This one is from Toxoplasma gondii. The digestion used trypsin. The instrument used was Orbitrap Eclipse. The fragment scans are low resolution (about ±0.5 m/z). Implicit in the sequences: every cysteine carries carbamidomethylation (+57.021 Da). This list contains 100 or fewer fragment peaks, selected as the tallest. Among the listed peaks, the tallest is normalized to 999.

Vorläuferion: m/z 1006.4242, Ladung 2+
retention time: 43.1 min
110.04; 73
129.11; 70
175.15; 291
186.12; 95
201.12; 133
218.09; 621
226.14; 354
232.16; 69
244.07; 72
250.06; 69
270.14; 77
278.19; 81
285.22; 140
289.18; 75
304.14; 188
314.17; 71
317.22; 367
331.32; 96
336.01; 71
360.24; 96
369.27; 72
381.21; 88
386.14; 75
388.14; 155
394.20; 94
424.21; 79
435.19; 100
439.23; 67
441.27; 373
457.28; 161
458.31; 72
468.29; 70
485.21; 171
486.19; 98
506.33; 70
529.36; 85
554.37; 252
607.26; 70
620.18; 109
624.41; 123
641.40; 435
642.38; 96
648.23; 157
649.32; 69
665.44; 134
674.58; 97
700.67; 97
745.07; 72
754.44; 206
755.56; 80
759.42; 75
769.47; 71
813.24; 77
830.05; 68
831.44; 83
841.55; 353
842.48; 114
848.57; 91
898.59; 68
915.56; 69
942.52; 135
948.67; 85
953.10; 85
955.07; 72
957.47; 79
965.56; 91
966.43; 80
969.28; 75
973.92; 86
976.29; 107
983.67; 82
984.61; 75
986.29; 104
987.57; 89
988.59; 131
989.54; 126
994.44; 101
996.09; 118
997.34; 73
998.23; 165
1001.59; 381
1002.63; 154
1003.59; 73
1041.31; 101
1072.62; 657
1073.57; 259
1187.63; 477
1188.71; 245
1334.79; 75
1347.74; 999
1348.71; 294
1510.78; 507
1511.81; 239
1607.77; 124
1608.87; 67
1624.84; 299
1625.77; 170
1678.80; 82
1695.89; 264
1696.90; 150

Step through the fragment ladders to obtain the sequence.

Neutral mass 2010.834 Da (precursor m/z 1006.4242, 2+).

Starting from water plus a proton (19.018), the y series reads from the C-terminus:
y1 175.15: +156.13 = R
y2 304.14: +128.99 = E
y3 441.27: +137.13 = H
y4 554.37: +113.10 = L/I
y5 641.40: +87.03 = S
y6 754.44: +113.04 = L/I
y7 841.55: +87.11 = S
y8 1001.59: +160.04 = C(+57.02)
y9 1072.62: +71.03 = A
y10 1187.63: +115.01 = D
y11 1347.74: +160.11 = C(+57.02)
y12 1510.78: +163.04 = Y
y13 1624.84: +114.06 = N
y14 1695.89: +71.05 = A
Delta (MH+ - last y): 315.95 = a gap that could be C(+57.02) + R

b series, read from the N-terminus, starting from a proton (1.007):
b2 218.09: +217.08 = a gap that could be C(+57.02) + G
b3 317.22: +99.13 = V
b4 388.14: +70.92 = A
b6 665.44: +277.30 = a gap that could be N + Y

The steps fix [217.08]VANYCDACSLSLHER, where a mass stands for residues that they leave open. Read L as L or I.

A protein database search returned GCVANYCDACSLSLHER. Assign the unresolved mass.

GC[Carbamidomethyl] weighs 217.052, for the gap of 217.08.
Peptide mass: 2010.835 Da (calculated).

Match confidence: near certain, 99%
Peak assignments: y11 = 1347.74, y9 = 1072.62, b2 = 218.09, y12 = 1510.78, y10 = 1187.63, y5 = 641.40, y8 = 1001.59, y3 = 441.27, b3 = 317.22, y7 = 841.55, y13 = 1624.84, y11 13C = 1348.71, y1 = 175.15, y14 = 1695.89, y9 13C = 1073.57, y4 = 554.37, y10 13C = 1188.71, y12 13C = 1511.81, y6 = 754.44, y2 = 304.14, b5-17 = 485.21, y13 13C = 1625.77, b6-17 = 648.23, b4 = 388.14, y8 13C = 1002.63, y14 13C = 1696.90, b6 = 665.44, b2-17 = 201.12, y13-17 = 1607.77, y5-17 = 624.41, y7 13C = 842.48, b9-17 = 994.44, y11^2 = 674.58, a4 = 360.24, y5 13C = 642.38, y14^2 = 848.57, y14-17 = 1678.80, y6 13C = 755.56, y3-17 = 424.21, a3 = 289.18, immonium H = 110.04, b6-17 13C = 649.32, y13-17 13C = 1608.87